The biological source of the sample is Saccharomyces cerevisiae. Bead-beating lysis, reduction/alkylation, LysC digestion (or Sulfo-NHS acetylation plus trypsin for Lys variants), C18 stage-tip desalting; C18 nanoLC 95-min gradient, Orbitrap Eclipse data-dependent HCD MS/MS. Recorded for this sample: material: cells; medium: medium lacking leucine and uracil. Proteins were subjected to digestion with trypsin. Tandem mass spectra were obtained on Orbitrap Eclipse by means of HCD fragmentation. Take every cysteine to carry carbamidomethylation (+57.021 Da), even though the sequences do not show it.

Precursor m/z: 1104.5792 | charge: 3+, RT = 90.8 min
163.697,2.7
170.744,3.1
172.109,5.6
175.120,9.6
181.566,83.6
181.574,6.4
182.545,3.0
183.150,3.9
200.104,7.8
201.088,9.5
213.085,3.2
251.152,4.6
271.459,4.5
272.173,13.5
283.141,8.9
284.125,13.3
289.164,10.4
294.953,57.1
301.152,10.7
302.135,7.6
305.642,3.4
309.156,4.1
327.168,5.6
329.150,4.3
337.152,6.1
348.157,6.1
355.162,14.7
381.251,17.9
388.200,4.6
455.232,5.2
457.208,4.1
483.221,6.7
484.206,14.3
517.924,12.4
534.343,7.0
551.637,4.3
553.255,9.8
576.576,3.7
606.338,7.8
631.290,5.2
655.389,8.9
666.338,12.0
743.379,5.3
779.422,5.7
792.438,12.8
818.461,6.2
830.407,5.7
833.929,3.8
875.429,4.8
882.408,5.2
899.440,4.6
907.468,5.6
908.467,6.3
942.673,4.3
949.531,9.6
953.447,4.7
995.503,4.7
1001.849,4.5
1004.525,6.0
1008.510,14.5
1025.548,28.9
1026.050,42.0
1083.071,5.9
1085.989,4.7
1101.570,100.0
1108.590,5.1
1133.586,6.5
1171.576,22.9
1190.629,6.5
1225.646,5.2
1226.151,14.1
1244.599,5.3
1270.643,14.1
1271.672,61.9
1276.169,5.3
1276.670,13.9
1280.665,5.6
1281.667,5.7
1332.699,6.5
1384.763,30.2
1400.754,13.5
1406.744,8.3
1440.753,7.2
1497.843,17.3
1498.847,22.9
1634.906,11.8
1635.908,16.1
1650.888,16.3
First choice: QATAEFLTALTDPNGFHLIK(ac)PGYENK(ac)VPR
How sure: 0.90
Chemical formula: C151H231N39O45 | Calculated mass: 3310.6986 Da | Bonds covered: 17 of 28 | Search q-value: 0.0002 | Protein: Protein SNQ2 (SNQ2, P32568) | Organism: Saccharomyces cerevisiae | Precursor neutral mass: 3310.716 Da | Stretches of unproven order: Q1-A2, A4-F6, A9-L10, P13-F16, G22-E24, N25-V27
Fragment assignments:
- y9, 1101.570
- y10, 1271.672
- y17++ isotope, 1026.050
- y11, 1384.763
- y17++, 1025.548
- y12 isotope, 1498.847
- internal-IK(ac)P, 381.251
- y12, 1497.843
- y13 isotope, 1635.908
- b4-NH3, 355.162
- b5-NH3, 484.206
- y21++ isotope, 1226.151
- y22++ isotope, 1276.670
- y2, 272.173
- b3-NH3, 284.125
- internal-PNGFHL, 666.338
- y13, 1634.906
- b3, 301.152
- internal-PNGFH, 553.255
- y1, 175.120
- y5, 655.389
- b3-H2O, 283.141
- b2, 200.104
- internal-TAE, 302.135
- internal-HLIK(ac), 534.343
- b5-H2O, 483.221
- y19++, 1133.586
- y23++, 1332.699
- internal-AEF, 348.157
- y8, 1004.525
- y18++, 1083.071
- a2, 172.109
- b7-H2O, 743.379
- y22++, 1276.169
- y21++, 1225.646